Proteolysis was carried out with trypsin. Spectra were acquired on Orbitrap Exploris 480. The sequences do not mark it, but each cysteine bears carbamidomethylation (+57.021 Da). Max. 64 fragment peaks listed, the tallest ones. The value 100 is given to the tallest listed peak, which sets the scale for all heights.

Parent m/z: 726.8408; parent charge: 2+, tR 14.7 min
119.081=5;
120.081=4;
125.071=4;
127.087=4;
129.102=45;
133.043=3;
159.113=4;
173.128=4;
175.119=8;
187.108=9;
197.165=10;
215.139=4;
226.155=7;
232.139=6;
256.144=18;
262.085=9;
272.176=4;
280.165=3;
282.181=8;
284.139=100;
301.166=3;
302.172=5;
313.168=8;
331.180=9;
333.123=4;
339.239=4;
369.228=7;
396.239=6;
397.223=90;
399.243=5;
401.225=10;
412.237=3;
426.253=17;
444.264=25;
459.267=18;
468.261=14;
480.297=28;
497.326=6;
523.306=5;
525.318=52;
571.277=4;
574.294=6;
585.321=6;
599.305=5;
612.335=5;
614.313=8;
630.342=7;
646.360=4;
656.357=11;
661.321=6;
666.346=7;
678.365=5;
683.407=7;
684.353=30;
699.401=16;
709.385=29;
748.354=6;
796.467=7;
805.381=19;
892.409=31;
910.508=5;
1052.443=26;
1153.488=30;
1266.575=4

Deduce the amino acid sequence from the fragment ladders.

The precursor sits at m/z 726.8408 with charge 2+, so the neutral mass is 1451.667 Da.

y ladder as read from the C-terminus, with water plus a proton (19.018) as the base:
y1 175.119: +156.101 = R
y2 232.139: +57.020 = G
y4 459.267: +227.128 = possibly A + R, or L/I + N, or Q + V
y5 574.294: +115.027 = perhaps D
y6 661.321: +87.027 = S
y7 748.354: +87.033 = S
y8 805.381: +57.027 = G
y9 892.409: +87.028 = S
y10 1052.443: +160.034 = C(+57.02)
y11 1153.488: +101.045 = T
y12 1266.575: +113.087 = L/I
Remainder from the last y ion to MH+: 186.10 = possibly S + V

That gives {186.10}LTCSGSS{115.027}{227.128}GR; these steps do not settle the rest. Mass does not tell L from I, so L stands for either.

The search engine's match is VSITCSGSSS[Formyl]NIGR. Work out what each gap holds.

VS weighs 186.100, for the gap of 186.10.
S[Formyl] weighs 115.027, for the gap of 115.027.
NI weighs 227.127, for the gap of 227.128.
Total: 1451.667 Da calculated, 1451.667 Da from the precursor.

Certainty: highly likely, 85%
Peaks accounted for: 892.409 [y9]; 1153.488 [y11]; 1052.443 [y10]; 805.381 [y8]; 459.267 [y4]; 187.108 [b2]; 175.119 [y1]; 282.181 [b3-H2O]; 661.321 [y6]; 232.139 [y2]; 748.354 [y7]; 574.294 [y5]; 302.172 [int SIT]; 159.113 [a2]; 1266.575 [y12]; 133.043 [imm. C(cam)]